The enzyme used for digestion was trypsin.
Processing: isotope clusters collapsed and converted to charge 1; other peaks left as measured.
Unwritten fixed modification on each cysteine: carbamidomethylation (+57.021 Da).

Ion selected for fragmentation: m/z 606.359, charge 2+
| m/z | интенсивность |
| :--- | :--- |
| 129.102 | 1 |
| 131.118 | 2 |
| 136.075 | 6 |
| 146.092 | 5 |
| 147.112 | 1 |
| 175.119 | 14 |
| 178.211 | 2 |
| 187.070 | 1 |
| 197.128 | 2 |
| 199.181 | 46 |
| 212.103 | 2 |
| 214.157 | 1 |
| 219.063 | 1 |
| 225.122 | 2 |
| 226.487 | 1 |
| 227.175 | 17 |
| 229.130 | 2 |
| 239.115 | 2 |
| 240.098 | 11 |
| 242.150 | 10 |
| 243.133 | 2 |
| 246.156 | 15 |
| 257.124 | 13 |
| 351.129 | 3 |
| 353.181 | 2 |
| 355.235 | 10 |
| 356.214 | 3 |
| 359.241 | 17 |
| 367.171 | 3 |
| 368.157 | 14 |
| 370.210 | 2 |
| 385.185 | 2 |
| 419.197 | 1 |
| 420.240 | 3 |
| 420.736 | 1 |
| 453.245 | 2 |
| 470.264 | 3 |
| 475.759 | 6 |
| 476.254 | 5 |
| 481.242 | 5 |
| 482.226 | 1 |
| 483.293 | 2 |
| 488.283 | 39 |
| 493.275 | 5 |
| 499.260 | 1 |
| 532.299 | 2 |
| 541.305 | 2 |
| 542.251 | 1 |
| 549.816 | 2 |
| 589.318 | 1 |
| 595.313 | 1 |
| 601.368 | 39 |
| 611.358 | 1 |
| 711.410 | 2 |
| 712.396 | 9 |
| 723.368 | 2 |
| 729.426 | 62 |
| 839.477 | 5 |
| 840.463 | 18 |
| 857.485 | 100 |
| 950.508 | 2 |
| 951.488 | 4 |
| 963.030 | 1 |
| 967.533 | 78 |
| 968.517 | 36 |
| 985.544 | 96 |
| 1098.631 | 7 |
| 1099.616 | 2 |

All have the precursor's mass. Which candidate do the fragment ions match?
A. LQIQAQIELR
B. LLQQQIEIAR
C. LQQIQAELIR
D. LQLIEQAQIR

Choice B (LLQQQIEIAR). Matching the b and y ions to the spectrum gives 8 for A, 15 for B, 9 for C and 6 for D.

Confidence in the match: 99%
Explained peaks: y(1) 175.119; y(2) 246.156; y(3) 359.241; y(4) 488.283; y(5) 601.368; y(6) 729.426; y(7) 857.485; y(8) 985.544; y(8) 2+ 493.275; y(9) 1098.631; y(9) 2+ 549.816; b(2) 227.175; b(3) 355.235; b(4) 483.293; b(5) 611.358; y(2)-NH3 229.130; y(6)-H2O 711.410; y(6)-NH3 712.396; y(6)-H2O 2+ 356.214; y(7)-H2O 839.477; y(7)-NH3 840.463; y(7)-H2O 2+ 420.240; y(7)-NH3 2+ 420.736; y(8)-H2O 967.533; y(8)-NH3 968.517; y(9)-NH3 2+ 541.305; a(2) 199.181; int. LQ-CO 214.157; int. IE-H2O 225.122; int. LQ 242.150; int. IE 243.133; int. QQ 257.124; int. LQQ 370.210; int. QQQ 385.185